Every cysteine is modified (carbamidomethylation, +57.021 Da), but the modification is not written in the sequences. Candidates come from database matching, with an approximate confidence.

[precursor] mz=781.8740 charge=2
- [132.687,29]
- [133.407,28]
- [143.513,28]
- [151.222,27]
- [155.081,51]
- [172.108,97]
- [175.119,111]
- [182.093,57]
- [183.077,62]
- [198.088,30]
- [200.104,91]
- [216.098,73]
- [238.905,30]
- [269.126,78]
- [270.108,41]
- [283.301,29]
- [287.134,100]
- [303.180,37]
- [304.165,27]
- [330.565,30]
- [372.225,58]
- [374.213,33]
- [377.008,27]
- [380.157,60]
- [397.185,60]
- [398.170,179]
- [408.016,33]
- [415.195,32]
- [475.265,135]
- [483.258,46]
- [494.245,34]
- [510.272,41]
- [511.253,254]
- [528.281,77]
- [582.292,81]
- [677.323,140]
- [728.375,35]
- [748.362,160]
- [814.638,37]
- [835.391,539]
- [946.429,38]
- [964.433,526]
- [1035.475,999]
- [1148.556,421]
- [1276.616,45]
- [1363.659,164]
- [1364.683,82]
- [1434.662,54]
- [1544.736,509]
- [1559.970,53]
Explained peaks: 175.12 [y1 +R]; 303.18 [y2 +Q]; 374.21 [y3 +A]; 475.27 [y4 +T]; 677.32 [y6 +SD]; 748.36 [y7 +A]; 835.39 [y8 +S]; 964.43 [y9 +E]; 1035.48 [y10 +A]; 1148.56 [y11 +L]; 1276.62 [y12 +Q]; 1363.66 [y13 +S]; 200.10 [b2 +QA]; 287.13 [b3 +S]; 415.20 [b4 +Q]; 528.28 [b5 +L]; 946.43 [y9-H2O]; 182.09 [b2-H2O]; 183.08 [b2-NH3]; 269.13 [b3-H2O]; 270.11 [b3-NH3]; 397.19 [b4-H2O]; 398.17 [b4-NH3]; 510.27 [b5-H2O]; 511.25 [b5-NH3]; 582.29 [b6-NH3]; 172.11 [a2]; 198.09 [SQ-H2O internal]; 216.10 [SQ internal]
Sequence: QASQLAESASDTAQR 99%
Monoisotopic mass: 1561.7332 Da
Share of listed intensity explained: 78%
Backbone bonds with an ion: 12 of 14
Stretches of unproven order: Q1-A2, S10-D11

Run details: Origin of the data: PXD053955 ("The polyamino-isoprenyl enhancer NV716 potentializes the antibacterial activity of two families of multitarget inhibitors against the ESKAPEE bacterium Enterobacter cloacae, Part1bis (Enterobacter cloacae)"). The analysed material came from Enterobacter cloacae. Sample conditions: strain: ATCC 23355; material: cell lysate; extract: streptavidin enrichment of click-labelled proteins. Cleavage enzyme: trypsin. Spectra from Q Exactive Plus. Multiply charged fragments may be listed at their singly charged m/z, since the data were charge-deconvoluted.